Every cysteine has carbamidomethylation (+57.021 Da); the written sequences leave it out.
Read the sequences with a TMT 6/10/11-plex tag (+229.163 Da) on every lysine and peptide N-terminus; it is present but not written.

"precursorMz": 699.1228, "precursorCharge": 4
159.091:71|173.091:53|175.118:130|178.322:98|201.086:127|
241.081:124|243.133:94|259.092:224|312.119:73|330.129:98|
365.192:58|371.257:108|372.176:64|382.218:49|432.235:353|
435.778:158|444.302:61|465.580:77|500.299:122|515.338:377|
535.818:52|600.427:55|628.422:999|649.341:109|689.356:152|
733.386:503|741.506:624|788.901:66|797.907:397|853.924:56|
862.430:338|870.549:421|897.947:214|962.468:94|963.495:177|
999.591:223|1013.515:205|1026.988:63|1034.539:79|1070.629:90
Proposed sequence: LTAIIEEAEEAPGARPQLQDAWR
Est. probability: 0.99
Could also be: none
PTMs: only the fixed ones
Formula: C120[13C]4H198N33[15N]O39
Calculated mass: 2792.4660 Da
Explained intensity: 88%
Source protein: Epiplakin (EPPK1, P58107)
Species: Homo sapiens
Neutral mass: 2792.462 Da
Marked peaks:
159.091:71 [immonium W]|173.091:53 [int TA]|175.118:130 [y1+]|178.322:98 [?]|201.086:127 [int EA]|
241.081:124 [int EE-H2O]|243.133:94 [int IE]|259.092:224 [int EE]|312.119:73 [int EEA-H2O]|330.129:98 [int EEA]|
365.192:58 [?]|371.257:108 [?]|372.176:64 [int IEE]|382.218:49 [int RPQ]|432.235:353 [y3+]|
435.778:158 [?]|444.302:61 [b2+]|465.580:77 [y12+++]|500.299:122 [?]|515.338:377 [b3+]|
535.818:52 [?]|600.427:55 [a4+]|628.422:999 [b4+]|649.341:109 [y11++]|689.356:152 [y12-NH3++]|
733.386:503 [y13++]|741.506:624 [b5+]|788.901:66 [y14-H2O++]|797.907:397 [y14++]|853.924:56 [?]|
862.430:338 [y15++]|870.549:421 [b6+]|897.947:214 [y16++]|962.468:94 [y17++]|963.495:177 [?]|
999.591:223 [b7+]|1013.515:205 [y8+]|1026.988:63 [y18++]|1034.539:79 [?]|1070.629:90 [b8+]

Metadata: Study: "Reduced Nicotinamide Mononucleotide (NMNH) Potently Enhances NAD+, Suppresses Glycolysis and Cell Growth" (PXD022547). The biological source of the sample is Homo sapiens. Sample conditions: material: cultured cells. Protease used: trypsin. Run on Orbitrap Fusion Lumos, fragmented with HCD.